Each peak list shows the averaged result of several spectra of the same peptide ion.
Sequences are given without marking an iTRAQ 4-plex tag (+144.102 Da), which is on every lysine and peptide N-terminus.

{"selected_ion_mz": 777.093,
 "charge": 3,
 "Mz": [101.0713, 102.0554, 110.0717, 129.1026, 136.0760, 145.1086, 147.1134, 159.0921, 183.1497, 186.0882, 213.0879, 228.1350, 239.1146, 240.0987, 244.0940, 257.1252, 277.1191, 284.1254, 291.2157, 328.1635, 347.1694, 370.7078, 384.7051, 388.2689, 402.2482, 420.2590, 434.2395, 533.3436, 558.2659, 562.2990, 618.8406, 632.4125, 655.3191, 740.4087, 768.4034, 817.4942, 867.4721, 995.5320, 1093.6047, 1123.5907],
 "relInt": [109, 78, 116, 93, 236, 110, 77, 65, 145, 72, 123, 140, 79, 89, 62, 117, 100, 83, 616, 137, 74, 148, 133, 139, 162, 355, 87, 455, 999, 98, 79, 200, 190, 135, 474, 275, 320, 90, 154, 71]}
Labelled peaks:
mz,ion
291.2157,y(1)
420.2590,y(2)
533.3436,y(3)
632.4125,y(4)
817.4942,y(6)
1093.6047,y(8)
347.1694,b(2)
558.2659,b(4)
655.3191,b(5)
768.4034,b(6)
867.4721,b(7)
995.5320,b(8)
1123.5907,b(9)
402.2482,y(2)-H2O
740.4087,a(6)
186.0882,int GQ
228.1350,int VQ
257.1252,int QQ
277.1191,int FE
101.0713,imm Q
102.0554,imm E
145.1086,cleaved tag
Call: DSPNPIVQQLFEGQVIEK
Match confidence: confident
Modifications: only the fixed ones
Chemical formula: C99[13C]6H169N25[15N]2O32
Calculated monoisotopic mass: 2328.2569 Da
Explained intensity: 73%
Residues whose order the peaks leave open: D1-S2, P3-N4, F11-E12, G13-Q14

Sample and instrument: The material is from Plasmodium falciparum. MS/MS fragmentation: HCD.